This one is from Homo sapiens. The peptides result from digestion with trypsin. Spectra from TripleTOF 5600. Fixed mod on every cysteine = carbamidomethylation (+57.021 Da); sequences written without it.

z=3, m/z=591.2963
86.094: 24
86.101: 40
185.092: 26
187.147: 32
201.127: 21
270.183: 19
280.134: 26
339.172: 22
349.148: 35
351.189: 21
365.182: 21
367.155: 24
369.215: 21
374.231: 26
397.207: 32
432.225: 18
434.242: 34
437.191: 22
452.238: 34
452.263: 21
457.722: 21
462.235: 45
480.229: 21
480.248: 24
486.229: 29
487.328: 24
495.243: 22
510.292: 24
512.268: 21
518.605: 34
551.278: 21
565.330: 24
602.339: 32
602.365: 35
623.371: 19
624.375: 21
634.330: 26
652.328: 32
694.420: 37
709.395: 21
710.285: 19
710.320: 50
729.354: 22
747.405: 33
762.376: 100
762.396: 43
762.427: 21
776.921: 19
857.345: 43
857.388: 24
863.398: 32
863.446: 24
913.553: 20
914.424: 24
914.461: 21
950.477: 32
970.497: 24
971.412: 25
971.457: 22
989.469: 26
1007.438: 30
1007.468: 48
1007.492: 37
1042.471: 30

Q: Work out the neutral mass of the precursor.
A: The calculation (m/z − 1.00728) × 3 returns 1770.867 Da.

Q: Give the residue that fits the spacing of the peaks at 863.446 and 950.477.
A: Gap of 87.031 observed, consistent with residue mass 87.032 for serine (S).

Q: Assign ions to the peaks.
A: y4 487.33, y5 +D 602.34, y6 +C 762.38, y7 +T 863.45, y7^2+ 432.23, y8 +S 950.48, y9 +G 1007.49, b3 +(-17.03)-QAP 280.13, b4 +S 367.16, b5 +I 480.25, b6 +A 551.28, b7 +T 652.33, y9-H2O 989.47, y9-H2O^2+ 495.24, b4-H2O 349.15, b5-H2O 462.24, b7-H2O 634.33, b8-H2O 747.41, internal APSI 369.22, L/I immonium 86.09

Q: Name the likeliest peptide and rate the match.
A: (-17.03)-QAPSIATIGSTCDLNLK
Certainty: almost certain

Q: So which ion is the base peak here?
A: You are looking at y6 at m/z 762.376, which corresponds to the last 6 residues (CDLNLK), charge 1+.